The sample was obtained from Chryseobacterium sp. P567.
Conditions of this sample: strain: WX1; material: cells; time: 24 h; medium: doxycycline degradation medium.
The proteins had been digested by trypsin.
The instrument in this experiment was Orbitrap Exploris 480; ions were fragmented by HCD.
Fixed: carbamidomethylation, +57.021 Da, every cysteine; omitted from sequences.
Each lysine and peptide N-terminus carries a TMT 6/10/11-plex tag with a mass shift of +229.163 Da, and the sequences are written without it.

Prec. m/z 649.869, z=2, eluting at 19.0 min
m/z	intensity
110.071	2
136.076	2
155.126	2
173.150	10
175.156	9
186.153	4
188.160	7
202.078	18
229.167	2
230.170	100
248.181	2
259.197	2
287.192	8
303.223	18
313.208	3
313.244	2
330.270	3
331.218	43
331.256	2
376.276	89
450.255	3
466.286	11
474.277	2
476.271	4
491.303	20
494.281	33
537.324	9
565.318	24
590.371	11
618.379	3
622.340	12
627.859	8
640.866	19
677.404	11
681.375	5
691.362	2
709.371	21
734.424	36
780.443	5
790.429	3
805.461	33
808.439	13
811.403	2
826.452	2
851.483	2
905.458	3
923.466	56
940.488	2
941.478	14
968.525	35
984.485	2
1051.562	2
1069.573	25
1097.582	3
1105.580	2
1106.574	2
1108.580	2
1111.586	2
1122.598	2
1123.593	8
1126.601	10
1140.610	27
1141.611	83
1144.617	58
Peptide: TYAGSVDK (99%)
Monoisotopic mass: 1297.7284 Da
Matched intensity: 65%
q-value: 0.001
Measured neutral mass: 1297.723 Da
Ion assignments:
| m/z | ion |
|---|---|
| 230.170 | whole tag |
| 376.276 | y1 |
| 923.466 | b7 |
| 331.218 | b1 |
| 734.424 | y5 |
| 968.525 | y7 |
| 805.461 | y6 |
| 494.281 | b2 |
| 565.318 | b3 |
| 709.371 | b5 |
| 491.303 | y2 |
| 640.866 | prec-H2O++ |
| 303.223 | a1 |
| 808.439 | b6 |
| 622.340 | b4 |
| 677.404 | y4 |
| 590.371 | y3 |
| 466.286 | a2 |
| 537.324 | a3 |
| 681.375 | a5 |
| 780.443 | a6 |
| 476.271 | b2-H2O |
| 790.429 | b6-H2O |
| 905.458 | b7-H2O |
| 691.362 | b5-H2O |
| 136.076 | imm(Y) |
| 474.277 | y2-NH3 |